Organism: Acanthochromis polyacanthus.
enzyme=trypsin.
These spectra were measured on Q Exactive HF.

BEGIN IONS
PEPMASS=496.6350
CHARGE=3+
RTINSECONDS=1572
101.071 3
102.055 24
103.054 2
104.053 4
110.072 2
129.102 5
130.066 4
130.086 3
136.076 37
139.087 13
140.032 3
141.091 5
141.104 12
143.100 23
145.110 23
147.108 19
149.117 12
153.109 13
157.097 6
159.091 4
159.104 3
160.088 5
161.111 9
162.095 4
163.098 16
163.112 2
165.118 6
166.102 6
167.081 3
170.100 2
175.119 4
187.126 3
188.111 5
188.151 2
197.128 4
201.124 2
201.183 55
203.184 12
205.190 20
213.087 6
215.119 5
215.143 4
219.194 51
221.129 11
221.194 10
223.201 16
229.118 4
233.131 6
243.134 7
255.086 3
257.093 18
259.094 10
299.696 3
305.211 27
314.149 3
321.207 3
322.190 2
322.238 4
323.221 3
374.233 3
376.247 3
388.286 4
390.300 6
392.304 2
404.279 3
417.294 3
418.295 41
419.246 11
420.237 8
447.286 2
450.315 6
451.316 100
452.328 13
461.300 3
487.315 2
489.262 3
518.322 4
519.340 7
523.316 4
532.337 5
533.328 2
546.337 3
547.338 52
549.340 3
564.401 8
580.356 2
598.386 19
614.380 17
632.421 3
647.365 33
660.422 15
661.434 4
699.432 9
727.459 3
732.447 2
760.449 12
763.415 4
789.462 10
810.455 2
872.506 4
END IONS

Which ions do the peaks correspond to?
451.32 → y1
547.34 → b2
418.30 → b1
305.21 → tag ion
102.06 → imm. E
598.39 → y2
660.42 → b3
789.46 → b4
699.43 → y3
519.34 → a2
390.30 → a1
872.51 → b5-H2O
299.70 → y2++
632.42 → a3

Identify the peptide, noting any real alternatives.
[iTRAQ8plex]-IELETFK[iTRAQ8plex], near certain, 99%